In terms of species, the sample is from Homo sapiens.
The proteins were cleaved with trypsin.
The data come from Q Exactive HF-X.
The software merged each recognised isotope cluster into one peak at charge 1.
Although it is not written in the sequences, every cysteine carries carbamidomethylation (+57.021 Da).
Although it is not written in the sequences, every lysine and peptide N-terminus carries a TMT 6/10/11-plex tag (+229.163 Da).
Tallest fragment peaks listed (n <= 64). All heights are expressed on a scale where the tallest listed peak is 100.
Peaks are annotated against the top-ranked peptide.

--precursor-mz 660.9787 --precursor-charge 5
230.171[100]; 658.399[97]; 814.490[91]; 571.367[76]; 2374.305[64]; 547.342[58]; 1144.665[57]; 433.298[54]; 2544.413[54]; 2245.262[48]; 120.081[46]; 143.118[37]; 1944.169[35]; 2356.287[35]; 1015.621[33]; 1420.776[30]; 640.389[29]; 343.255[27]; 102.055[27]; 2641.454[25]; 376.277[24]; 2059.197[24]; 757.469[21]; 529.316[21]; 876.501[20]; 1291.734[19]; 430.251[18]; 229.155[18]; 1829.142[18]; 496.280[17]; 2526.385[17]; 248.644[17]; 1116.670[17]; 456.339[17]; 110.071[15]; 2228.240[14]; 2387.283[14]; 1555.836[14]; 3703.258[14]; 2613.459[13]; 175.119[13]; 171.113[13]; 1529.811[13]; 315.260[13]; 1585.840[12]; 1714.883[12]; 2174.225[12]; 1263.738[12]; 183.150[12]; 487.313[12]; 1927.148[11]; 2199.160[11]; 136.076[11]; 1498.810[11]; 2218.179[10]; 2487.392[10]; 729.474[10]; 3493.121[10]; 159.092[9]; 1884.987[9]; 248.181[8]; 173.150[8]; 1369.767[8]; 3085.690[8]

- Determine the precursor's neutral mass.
  Subtract 1.00728 from the m/z and multiply the result by 5: 3299.857 Da.

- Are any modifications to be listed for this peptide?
  No modification to report.

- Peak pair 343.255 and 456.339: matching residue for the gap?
  The spacing comes out at 113.084. That corresponds to leucine or isoleucine (L/I), residue mass 113.084.

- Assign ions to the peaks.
  - y1 +K, 376.277
- y2 +G, 433.298
- y3 +N, 547.342
- y6 +SEL, 876.501
- y12, 1829.142
- y13 +D, 1944.169
- y14 +D, 2059.197
- y15 +D, 2174.225
- y16 +A, 2245.262
- y17 +E, 2374.305
- y18 +I, 2487.392
- y19 +G, 2544.413
- b1 +I, 343.255
- b2 +L, 456.339
- b3 +D, 571.367
- b4 +S, 658.399
- b5 +V, 757.469
- b6 +G, 814.490
- b20, 2641.454
- y13-NH3, 1927.148
- y16-NH3, 2228.240
- y17-H2O, 2356.287
- y19-H2O, 2526.385
- b4-H2O, 640.389
- a1, 315.260
- a5, 729.474
- a20, 2613.459
- internal GI-CO, 143.118
- internal GI, 171.113
- immonium E, 102.055
- whole tag, 230.171

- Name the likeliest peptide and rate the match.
  ILDSVGIEADDDRLNKVISELNGK - 99%

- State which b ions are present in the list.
  b1, b2, b3, b4, b5, b6 and b20.

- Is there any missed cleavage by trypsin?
  Missed cleavage count: 2; located after R13 and K16.